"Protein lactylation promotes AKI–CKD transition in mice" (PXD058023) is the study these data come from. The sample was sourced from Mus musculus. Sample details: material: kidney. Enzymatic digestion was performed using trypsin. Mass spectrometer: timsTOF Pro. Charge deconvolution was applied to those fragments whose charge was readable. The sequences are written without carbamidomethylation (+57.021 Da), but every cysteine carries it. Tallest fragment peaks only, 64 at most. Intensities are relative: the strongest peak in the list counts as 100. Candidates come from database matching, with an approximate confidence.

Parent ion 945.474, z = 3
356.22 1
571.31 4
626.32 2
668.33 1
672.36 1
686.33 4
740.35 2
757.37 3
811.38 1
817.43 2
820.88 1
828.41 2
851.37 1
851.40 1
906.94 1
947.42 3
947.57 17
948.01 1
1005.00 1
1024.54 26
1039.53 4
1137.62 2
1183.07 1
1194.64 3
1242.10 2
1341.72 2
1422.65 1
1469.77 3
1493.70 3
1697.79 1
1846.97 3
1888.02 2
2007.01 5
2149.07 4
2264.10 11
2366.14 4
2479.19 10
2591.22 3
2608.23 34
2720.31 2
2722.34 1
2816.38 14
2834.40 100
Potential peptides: {"LIENTDAACK(hib)YGAFGLPTTVAHVDGK": "55%"}
Neutral mass: 2833.400 Da
Annotation: 356.22 b3, 571.31 b5, 626.32 y6, 668.33 b6-H2O, 686.33 b6, 740.35 b7-NH3, 757.37 b7, 811.38 b8-NH3, 820.88 b14++, 828.41 b8, 1005.00 b18++, 1024.54 y10, 1039.53 y19++, 1137.62 y11, 1183.07 y22++, 1194.64 y12, 1341.72 y13, 1422.65 b12, 1469.77 y15, 1493.70 b13, 1697.79 b15, 1846.97 y17, 2007.01 y18, 2149.07 y20, 2264.10 y21, 2479.19 y23, 2591.22 y24-NH3, 2608.23 y24, 2834.40 precursor